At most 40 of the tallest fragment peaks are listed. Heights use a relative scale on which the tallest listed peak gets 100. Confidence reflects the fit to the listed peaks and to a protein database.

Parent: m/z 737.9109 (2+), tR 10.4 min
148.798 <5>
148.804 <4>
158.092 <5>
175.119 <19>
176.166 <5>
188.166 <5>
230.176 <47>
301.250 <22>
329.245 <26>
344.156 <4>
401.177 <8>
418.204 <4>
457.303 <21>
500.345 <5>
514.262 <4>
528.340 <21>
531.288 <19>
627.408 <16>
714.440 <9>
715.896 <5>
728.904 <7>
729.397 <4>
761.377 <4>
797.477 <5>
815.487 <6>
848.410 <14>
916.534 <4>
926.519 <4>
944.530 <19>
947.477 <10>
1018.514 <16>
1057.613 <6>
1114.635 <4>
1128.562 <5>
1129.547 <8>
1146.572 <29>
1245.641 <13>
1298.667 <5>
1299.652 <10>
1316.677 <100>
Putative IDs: {"[TMT6plex]-VQAVSTELGGER": "99%"}
PTMs: a TMT 6/10/11-plex tag on the N-terminus; Chemical formula: C59[13C]4H108N17[15N]O22; Explained intensity: 58%; Bonds covered: 10 of 11; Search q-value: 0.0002; Neutral mass: 1473.807 Da
Interpreted peaks: 175.119 -> y1, 418.204 -> y4, 531.288 -> y5, 761.377 -> y7, 848.410 -> y8, 947.477 -> y9, 1018.514 -> y10, 1146.572 -> y11, 329.245 -> b1, 457.303 -> b2, 528.340 -> b3, 627.408 -> b4, 714.440 -> b5, 815.487 -> b6, 944.530 -> b7, 1057.613 -> b8, 1114.635 -> b9, 158.092 -> y1-NH3, 344.156 -> y3-NH3, 401.177 -> y4-NH3, 514.262 -> y5-NH3, 1128.562 -> y11-H2O, 1129.547 -> y11-NH3, 797.477 -> b6-H2O, 926.519 -> b7-H2O, 500.345 -> a3, 916.534 -> a7, 728.904 -> prec-H2O²⁺, 729.397 -> prec-NH3²⁺

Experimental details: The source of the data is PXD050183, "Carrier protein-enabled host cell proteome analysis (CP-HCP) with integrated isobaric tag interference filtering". Species: Escherichia coli. Experimental condition: strain: DH5-alpha; material: cell lysate digest; medium: LB broth. Protease for the digest: trypsin. Instrument: Orbitrap Fusion, HCD.